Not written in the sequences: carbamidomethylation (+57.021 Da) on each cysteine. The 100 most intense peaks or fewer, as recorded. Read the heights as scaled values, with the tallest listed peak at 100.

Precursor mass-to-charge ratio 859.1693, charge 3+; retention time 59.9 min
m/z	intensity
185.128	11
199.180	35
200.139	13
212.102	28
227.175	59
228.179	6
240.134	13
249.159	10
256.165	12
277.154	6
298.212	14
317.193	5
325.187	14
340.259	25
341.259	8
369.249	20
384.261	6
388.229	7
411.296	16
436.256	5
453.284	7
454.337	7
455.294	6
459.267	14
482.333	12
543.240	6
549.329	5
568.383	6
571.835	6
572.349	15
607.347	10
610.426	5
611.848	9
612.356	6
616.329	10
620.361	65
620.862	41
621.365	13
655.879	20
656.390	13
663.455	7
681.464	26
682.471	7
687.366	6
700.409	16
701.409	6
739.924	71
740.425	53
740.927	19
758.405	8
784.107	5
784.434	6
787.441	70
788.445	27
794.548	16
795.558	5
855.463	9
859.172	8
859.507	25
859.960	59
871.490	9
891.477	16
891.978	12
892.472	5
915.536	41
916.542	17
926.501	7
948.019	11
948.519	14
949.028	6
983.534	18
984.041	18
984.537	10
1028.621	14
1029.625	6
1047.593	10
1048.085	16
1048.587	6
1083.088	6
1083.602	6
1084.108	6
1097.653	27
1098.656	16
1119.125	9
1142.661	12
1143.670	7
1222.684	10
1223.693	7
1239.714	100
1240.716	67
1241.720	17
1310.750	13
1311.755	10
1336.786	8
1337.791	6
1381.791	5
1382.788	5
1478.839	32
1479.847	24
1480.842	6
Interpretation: LLLAAKALSTDPAAPNLKSQLAAAAR
Estimated confidence: almost certain
Mods: none
Molecular formula: C114H199N33O34
Precursor error: +0.1 ppm
Cleavages seen: 20 of 25
Fragment assignments:
mz,ion
185.13,internal LA
199.18,a2
200.14,internal AK
212.10,internal PN
227.18,b2
228.18,b2 13C
240.13,internal PAA
256.17,internal LAA
298.21,internal LLA
317.19,y3
325.19,internal PNL
340.26,b3
341.26,b3 13C
369.25,internal LLAA
384.26,internal LAAK
388.23,y4
411.30,b4
453.28,internal PNLK
454.34,a5
459.27,y5
482.33,b5
549.33,b11++
571.84,y11++
572.35,y6
610.43,b6
611.85,y12-NH3++
620.36,y12++
620.86,y12++ 13C
621.37,y12++ 13C2
655.88,y13++
663.46,b7-H2O
681.46,b7
682.47,b7 13C
700.41,y7
701.41,y7 13C
739.92,y15++
740.43,y15++ 13C
740.93,y15++ 13C2
787.44,y8
788.45,y8 13C
794.55,b8
795.56,b8 13C
859.17,precursor+++
891.48,y18++
891.98,y18++ 13C
915.54,y9
916.54,y9 13C
948.02,y19++
948.52,y19++ 13C
949.03,y19++ 13C2
983.53,y20++
984.04,y20++ 13C
984.54,y20++ 13C2
1028.62,y10
1029.63,y10 13C
1047.59,y21++
1097.65,b11
1098.66,b11 13C
1142.66,y11
1143.67,y11 13C
1222.68,y12-NH3
1223.69,y12-NH3 13C
1239.71,y12
1240.72,y12 13C
1241.72,y12 13C2
1310.75,y13
1311.76,y13 13C
1336.79,b14
1337.79,b14 13C
1381.79,y14
1382.79,y14 13C
1478.84,y15
1479.85,y15 13C
1480.84,y15 13C2

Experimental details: The specimen is from Homo sapiens. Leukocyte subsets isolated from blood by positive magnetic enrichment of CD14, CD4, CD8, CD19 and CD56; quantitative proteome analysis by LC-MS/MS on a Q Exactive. Protease: trypsin. Which fragmentation method? HCD.